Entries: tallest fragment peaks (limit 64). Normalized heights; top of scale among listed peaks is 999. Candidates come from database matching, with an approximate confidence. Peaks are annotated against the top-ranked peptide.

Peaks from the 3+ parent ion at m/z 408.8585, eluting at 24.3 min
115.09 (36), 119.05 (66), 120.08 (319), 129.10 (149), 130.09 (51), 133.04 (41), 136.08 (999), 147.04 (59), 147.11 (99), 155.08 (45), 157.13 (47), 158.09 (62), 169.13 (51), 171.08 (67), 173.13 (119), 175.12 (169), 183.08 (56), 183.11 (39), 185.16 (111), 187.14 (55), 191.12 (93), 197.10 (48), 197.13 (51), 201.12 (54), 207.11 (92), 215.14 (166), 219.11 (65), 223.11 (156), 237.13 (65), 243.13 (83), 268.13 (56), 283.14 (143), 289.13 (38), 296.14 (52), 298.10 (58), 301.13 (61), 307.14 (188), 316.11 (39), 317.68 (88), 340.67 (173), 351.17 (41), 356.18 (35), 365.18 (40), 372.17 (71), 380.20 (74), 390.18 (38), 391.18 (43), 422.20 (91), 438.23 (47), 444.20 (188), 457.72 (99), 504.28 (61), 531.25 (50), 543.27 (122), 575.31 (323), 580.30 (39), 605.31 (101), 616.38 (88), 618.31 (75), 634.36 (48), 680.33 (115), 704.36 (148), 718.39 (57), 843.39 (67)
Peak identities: 147.11 = y_1 +K; 307.14 = y_2 +C[Carbamidomethyl]; 444.20 = y_3 +H; 543.27 = y_4 +V; 680.33 = y_5 +H; 340.67 = y_5 2+; 843.39 = y_6 +Y; 422.20 = y_6 2+; 457.72 = y_7 2+ +A; 531.25 = y_8 2+ +F; 129.10 = y_1-H2O; 130.09 = y_1-NH3; 289.13 = y_2-H2O; 283.14 = a_2; 191.12 = int FA-CO; 219.11 = int FA; 237.13 = int HV; 298.10 = int HC[Carbamidomethyl]; 301.13 = int YH; 372.17 = int AYH; 120.08 = Imm-F; 133.04 = Imm-C(cam); 136.08 = Imm-Y
First choice: YFAYHVHC[Carbamidomethyl]K
Assignment confidence: confident, 99%
Mods: carbamidomethylation on C8 | Formula: C58H77N15O13S | Theoretical neutral mass: 1223.5546 Da | Error: -0.8 ppm | Intensity explained: 52% | Bond coverage: 8 of 8 | Organism: Homo sapiens

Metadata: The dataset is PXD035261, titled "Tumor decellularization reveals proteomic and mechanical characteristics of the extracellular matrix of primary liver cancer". Sample species: Homo sapiens. The digesting enzyme was trypsin. Data were collected with HCD fragmentation on Orbitrap Fusion Lumos.